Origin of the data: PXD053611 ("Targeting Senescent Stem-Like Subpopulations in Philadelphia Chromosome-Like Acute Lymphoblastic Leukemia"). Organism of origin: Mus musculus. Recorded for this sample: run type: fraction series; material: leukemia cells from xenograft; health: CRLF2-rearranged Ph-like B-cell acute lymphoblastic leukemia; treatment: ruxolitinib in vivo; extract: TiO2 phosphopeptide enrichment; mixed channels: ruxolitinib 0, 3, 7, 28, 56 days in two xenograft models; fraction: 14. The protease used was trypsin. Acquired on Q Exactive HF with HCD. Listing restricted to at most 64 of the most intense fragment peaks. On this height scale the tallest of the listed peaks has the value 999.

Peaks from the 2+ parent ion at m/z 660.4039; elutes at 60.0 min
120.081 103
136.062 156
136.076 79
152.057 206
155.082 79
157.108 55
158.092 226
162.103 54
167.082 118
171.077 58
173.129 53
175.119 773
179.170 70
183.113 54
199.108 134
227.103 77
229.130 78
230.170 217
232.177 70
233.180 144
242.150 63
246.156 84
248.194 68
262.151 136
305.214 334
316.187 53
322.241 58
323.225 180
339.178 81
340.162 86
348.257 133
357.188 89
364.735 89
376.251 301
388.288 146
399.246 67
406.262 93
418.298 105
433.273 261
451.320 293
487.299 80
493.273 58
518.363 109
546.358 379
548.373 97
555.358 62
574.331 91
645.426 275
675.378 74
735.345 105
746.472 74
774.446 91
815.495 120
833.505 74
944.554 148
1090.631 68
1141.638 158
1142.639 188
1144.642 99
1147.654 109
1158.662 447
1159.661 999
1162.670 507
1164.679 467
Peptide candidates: {"(+304.21)-AGIVTSLQAR": "99%"}
PTMs: a TMTpro tag on the N-terminus
Formula: C51[13C]7H103N15[15N]2O17
Theoretical neutral mass: 1318.7893 Da
Error: +3.0 ppm
From protein: DNA replication licensing factor MCM2 (Mcm2, P97310)
Residues whose order the peaks leave open: L7-Q8
Matched peaks:
157.11  y1-H2O
158.09  y1-NH3
175.12  y1
229.13  y2-NH3
246.16  y2
305.21  whole tag
348.26  a1
357.19  y3-NH3
376.25  b1
433.27  b2
487.30  y4
518.36  a3
546.36  b3
574.33  y5
645.43  b4
675.38  y6
746.47  b5
774.45  y7
815.50  b6-H2O
833.51  b6
944.55  y9